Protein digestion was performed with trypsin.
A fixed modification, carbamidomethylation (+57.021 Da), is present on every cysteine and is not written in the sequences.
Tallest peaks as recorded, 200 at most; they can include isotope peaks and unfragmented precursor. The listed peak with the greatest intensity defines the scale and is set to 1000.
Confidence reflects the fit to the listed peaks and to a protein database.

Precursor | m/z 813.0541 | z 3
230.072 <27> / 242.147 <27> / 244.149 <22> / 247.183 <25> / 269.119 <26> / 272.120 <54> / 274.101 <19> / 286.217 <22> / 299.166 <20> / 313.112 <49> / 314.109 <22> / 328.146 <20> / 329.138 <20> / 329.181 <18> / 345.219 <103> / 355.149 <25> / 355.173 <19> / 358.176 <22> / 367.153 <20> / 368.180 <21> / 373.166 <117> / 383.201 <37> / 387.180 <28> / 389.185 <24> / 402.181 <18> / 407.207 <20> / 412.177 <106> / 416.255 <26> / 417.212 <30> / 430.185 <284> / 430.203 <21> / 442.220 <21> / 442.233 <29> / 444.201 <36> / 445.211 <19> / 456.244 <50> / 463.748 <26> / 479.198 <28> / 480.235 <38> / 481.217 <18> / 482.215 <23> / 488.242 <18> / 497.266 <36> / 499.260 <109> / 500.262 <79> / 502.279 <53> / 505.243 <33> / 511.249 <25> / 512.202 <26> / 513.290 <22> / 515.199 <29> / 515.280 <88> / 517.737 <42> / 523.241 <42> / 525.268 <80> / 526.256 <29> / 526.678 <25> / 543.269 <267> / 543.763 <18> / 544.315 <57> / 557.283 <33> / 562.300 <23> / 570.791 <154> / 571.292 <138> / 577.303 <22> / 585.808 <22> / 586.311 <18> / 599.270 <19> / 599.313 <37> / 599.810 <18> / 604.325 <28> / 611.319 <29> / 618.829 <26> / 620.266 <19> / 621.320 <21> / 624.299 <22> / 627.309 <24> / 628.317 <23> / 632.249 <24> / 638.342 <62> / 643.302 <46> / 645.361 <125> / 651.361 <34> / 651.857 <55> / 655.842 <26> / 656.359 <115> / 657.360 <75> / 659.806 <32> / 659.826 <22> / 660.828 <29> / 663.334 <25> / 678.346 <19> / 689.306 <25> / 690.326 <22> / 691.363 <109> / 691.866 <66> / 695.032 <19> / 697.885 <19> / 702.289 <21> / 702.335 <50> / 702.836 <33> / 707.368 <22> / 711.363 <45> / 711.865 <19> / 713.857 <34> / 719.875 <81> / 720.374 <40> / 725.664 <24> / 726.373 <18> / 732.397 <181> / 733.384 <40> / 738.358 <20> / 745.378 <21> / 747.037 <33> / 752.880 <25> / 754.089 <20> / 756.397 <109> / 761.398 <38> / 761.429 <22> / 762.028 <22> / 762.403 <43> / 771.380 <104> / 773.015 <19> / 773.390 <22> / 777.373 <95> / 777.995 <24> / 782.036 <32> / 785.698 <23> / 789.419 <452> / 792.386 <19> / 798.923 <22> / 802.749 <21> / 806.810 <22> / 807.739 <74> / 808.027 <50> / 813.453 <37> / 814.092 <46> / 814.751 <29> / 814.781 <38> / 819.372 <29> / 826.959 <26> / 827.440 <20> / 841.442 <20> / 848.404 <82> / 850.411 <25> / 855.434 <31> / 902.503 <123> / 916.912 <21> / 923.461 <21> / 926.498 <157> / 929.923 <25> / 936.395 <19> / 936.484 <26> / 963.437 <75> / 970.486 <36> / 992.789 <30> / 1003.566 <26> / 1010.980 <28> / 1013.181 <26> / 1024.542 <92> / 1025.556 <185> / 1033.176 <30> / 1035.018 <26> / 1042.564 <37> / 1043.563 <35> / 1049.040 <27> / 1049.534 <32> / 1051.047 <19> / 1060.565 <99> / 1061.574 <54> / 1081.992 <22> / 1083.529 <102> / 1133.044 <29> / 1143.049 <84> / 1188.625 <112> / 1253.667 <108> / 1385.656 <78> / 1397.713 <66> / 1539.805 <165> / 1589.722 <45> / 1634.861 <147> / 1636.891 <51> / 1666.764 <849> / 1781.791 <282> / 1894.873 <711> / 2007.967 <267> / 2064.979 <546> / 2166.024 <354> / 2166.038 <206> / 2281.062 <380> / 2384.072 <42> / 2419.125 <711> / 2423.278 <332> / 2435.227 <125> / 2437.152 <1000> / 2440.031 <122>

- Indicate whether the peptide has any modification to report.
  Modifications to report: none.

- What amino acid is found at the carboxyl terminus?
  K, lysine.

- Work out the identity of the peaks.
    777.373 y(6)
  389.185 y(6)++
  848.404 y(7) +A
  963.437 y(8) +D
  482.215 y(8)++
  517.737 y(9)++ +A
  599.270 y(10)++ +Y
  1666.764 y(14)
  1781.791 y(15) +D
  1894.873 y(16) +L
  2007.967 y(17) +I
  2064.979 y(18) +G
  2166.038 y(19) +T
  1083.529 y(19)++
  2281.062 y(20) +D
  272.120 b(3) +GVD
  373.166 b(4) +T
  430.185 b(5) +G
  543.269 b(6) +I
  656.359 b(7) +L
  771.380 b(8) +D
  1024.542 b(10) +PR
  702.335 b(13)++ +DTY
  1589.722 b(15) +AD
  412.177 b(5)-H2O
  525.268 b(6)-H2O
  638.342 b(7)-H2O
  850.411 b(9)-H2O
  1385.656 b(13)-H2O
  929.923 b(18)-H2O++
  515.280 a(6)
  2437.152 prec
  274.101 internal-DTG
  657.360 b(7) iso1
  702.836 b(13)++ iso1

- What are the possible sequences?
  1) GVDTGILDPRDTYADASEWEVK (secure, 99%)

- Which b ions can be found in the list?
  b3, b4, b5, b6, b7, b8, b10, b13 and b15.

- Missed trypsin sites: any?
  Missed cleavages: 1; C-terminal to R10.

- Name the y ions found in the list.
  y6, y7, y8, y9, y10, y14, y15, y16, y17, y18, y19 and y20.